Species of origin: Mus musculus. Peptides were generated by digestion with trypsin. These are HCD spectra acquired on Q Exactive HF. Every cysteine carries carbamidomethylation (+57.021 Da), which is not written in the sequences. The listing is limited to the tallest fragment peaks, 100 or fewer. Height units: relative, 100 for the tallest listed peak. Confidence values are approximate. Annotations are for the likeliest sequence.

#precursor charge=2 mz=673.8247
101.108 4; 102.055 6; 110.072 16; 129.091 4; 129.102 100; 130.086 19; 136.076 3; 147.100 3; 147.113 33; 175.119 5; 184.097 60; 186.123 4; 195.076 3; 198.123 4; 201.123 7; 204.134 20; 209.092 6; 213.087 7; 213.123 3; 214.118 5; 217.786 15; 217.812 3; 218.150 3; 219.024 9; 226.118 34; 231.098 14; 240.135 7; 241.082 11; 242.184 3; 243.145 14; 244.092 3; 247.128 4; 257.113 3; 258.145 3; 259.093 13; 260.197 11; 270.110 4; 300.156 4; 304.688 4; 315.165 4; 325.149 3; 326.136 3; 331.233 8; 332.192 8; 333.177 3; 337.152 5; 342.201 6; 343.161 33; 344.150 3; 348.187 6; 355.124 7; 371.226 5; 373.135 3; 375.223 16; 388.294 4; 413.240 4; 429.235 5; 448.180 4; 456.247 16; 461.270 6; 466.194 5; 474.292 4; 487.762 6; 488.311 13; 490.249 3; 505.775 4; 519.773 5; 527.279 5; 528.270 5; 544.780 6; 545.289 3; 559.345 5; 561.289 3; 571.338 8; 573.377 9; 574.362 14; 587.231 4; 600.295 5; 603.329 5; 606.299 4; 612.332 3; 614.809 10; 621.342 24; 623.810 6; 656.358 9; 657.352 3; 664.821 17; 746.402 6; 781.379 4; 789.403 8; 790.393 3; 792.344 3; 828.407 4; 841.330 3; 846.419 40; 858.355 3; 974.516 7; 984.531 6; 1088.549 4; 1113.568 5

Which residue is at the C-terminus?
Lysine, written K.

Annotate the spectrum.
immonium K	101.108
a1	102.055
y1-H2O	129.102
y1-NH3	130.086
y1	147.113
a2	231.098
b2-H2O	241.082
y2-H2O	242.184
internal KGG	243.145
internal GGE	244.092
b2	259.093
y2	260.197
b3-H2O	355.124
b3	373.135
y8 2+	487.762
y3	488.311
y9 2+	544.780
y10-H2O 2+	600.295
y4	603.329
precursor-H2O 2+	664.821
y6	789.403
y7-H2O	828.407
b8-H2O	841.330
y7	846.419
y8	974.516
y9	1088.549

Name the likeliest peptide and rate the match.
EENKGGEDK[+100.0160]LK
How sure: 99%

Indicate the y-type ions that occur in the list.
y1, y2, y3, y4, y6, y7, y8 and y9.